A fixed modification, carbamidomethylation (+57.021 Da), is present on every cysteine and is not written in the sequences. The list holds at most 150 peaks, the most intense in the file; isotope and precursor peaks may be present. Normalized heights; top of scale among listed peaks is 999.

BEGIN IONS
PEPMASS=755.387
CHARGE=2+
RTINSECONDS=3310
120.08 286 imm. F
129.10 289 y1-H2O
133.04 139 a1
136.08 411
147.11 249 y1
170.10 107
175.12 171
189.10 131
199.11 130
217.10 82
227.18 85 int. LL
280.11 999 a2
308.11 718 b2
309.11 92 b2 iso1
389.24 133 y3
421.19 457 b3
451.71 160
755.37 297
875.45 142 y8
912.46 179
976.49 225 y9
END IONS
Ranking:
#1 CFLLTSNADVIEK - 99%
PTMs: only the fixed ones
Chemical formula: C66H108N16O22S
Matched intensity: 70%
Bonds covered: 6 of 12
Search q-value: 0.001
Organism: Equus caballus
Measured neutral mass: 1508.759 Da
Residues whose order the peaks leave open: C1-F2, S6-V10, I11-E12

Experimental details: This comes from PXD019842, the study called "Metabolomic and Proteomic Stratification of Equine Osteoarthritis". Sample: Equus caballus. Experimental condition: material: synovial fluid; extract: ProteoMiner depleted. Digest: trypsin. Instrument of acquisition: Q Exactive.